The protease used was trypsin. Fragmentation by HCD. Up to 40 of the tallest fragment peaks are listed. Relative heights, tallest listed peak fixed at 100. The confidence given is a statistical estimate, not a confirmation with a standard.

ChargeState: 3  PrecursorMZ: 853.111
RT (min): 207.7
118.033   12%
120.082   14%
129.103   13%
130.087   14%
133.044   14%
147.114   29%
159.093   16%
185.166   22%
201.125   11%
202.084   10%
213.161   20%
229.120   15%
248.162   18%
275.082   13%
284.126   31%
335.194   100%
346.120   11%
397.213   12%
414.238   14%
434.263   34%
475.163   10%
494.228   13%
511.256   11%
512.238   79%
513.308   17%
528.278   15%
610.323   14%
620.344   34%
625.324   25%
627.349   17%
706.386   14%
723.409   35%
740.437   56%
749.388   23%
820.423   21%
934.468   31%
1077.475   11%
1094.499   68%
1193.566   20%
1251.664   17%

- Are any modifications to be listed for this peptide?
  Yes, it has carbamidomethylation on C15.

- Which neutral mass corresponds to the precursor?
  Using (m/z − 1.00728) × 3, the mass is 2556.311 Da.

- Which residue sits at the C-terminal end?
  Lysine, K.

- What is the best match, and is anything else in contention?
  VLSNVNLPADLDLVC(+57.02)NAEWVSTK
How sure: very high

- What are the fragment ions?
  335.194 y3 | 512.238 internal PADLD | 1094.499 y9 | 740.437 b7 | 723.409 b7-NH3 | 434.263 y4 | 620.344 y5 | 934.468 y8 | 284.126 internal PAD | 147.114 y1 | 625.324 internal PADLDL | 749.388 y6 | 185.166 a2 | 820.423 y7 | 1193.566 y10 | 213.161 b2 | 248.162 y2 | 513.308 b5 | 1251.664 b12 | 627.349 b6 | 229.120 internal DL | 133.044 immonium C(cam) | 610.323 b6-NH3 | 414.238 b4 | 130.087 y1-NH3 | 129.103 y1-H2O | 275.082 internal C(+57.02)N | 397.213 b4-NH3 | 1077.475 y9-NH3 | 346.120 internal C(+57.02)NA | 201.125 internal LS | 475.163 internal C(+57.02)NAE | 202.084 internal SN

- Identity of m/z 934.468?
  The peak at m/z 934.468 comes from y8, that is, the last 8 residues (NAEWVSTK), charge 1+.

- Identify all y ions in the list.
  y1, y2, y3, y4, y5, y6, y7, y8, y9 and y10.

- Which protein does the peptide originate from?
  N-acetylglutamate synthase, mitochondrial (NAGS, Q8N159), residues 306 to 328.